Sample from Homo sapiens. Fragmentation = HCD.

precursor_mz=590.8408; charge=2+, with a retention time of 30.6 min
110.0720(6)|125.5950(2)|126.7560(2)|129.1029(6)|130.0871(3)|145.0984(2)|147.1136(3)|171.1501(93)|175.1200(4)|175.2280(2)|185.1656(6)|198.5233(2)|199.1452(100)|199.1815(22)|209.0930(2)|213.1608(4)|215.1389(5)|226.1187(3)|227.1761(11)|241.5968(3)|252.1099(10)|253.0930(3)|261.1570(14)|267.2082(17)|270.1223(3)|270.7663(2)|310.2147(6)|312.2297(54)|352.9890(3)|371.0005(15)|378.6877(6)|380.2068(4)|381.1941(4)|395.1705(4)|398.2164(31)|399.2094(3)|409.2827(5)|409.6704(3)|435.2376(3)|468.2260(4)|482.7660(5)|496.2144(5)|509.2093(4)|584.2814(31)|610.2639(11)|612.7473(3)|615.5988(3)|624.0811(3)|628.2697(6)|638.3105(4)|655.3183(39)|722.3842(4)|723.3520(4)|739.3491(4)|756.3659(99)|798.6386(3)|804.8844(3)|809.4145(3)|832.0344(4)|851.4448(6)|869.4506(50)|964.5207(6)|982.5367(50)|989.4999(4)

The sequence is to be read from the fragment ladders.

The precursor sits at m/z 590.8408 with charge 2+, so the neutral mass is 1179.667 Da.

The y-ion series, read from the C-terminus, with a start of 19.018 (water plus a proton):
y1 147.1136: +128.0958 = K
y2 261.1570: +114.0434 = N
y3 398.2164: +137.0594 = H
y? 584.2814: +186.0650 = possibly W, or A + D, or E + G (order not shown)
y? 655.3183: +71.0369 = A
y? 756.3659: +101.0476 = T
y? 869.4506: +113.0847 = L/I
y? 982.5367: +113.0861 = L/I
Last y ion to MH+: 198.14 = possibly V + V

b series read N-terminus first; origin at a proton (1.007):
b2 199.1452: +198.1379 = possibly V + V
b3 312.2297: +113.0845 = L/I

That gives [gap 198.1379]LLTA[gap 186.0650]HNK; these steps do not settle the rest. Each L may be isoleucine.

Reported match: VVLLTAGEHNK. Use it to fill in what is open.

Gap 198.1379 -> VV (198.137)
Gap 186.0650 -> GE (186.064)
The whole peptide comes to 1179.661 Da, against 1179.667 measured.

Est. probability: 99%
Ion assignments: 110.0720 Imm-H | 129.1029 y_1-H2O | 130.0871 y_1-NH3 | 147.1136 y_1 | 171.1501 a_2 | 185.1656 internal VL-CO | 199.1452 b_2 | 199.1815 internal LL-CO | 213.1608 internal VL | 215.1389 internal LT | 227.1761 internal LL | 252.1099 internal HN | 261.1570 y_2 | 312.2297 b_3 | 378.6877 y_7²⁺ | 380.2068 y_3-H2O | 381.1941 y_3-NH3 | 395.1705 internal AGEH | 398.2164 y_3 | 482.7660 y_9-H2O²⁺ | 584.2814 y_5 | 655.3183 y_6 | 756.3659 y_7 | 851.4448 y_8-H2O | 869.4506 y_8 | 964.5207 y_9-H2O | 982.5367 y_9